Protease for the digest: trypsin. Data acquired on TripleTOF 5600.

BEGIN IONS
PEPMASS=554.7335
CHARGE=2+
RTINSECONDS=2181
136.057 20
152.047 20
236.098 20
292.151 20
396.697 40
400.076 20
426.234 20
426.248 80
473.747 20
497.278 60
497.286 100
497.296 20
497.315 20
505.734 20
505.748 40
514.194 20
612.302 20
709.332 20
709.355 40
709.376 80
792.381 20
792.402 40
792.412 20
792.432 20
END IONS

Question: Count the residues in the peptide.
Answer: 10 amino acid residues.

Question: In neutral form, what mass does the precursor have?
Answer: Result 1107.452 Da; calc: (m/z − 1.00728) × 2.

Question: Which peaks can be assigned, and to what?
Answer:
* 426.25 = y4
* 497.29 = y5 +A
* 612.30 = y6 +D
* 709.36 = y7 +P
* 792.40 = y8-98
* 396.70 = y8-98^2+
* 514.19 = b5-98
* 505.73 = parent-98^2+

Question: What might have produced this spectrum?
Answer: AM[Oxidation]T[Phospho]PDAPGPR
Match confidence: very high

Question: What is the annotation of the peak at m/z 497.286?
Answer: Ion: y5. m/z: 497.286. Corresponds to the last 5 residues (APGPR), charge 1+.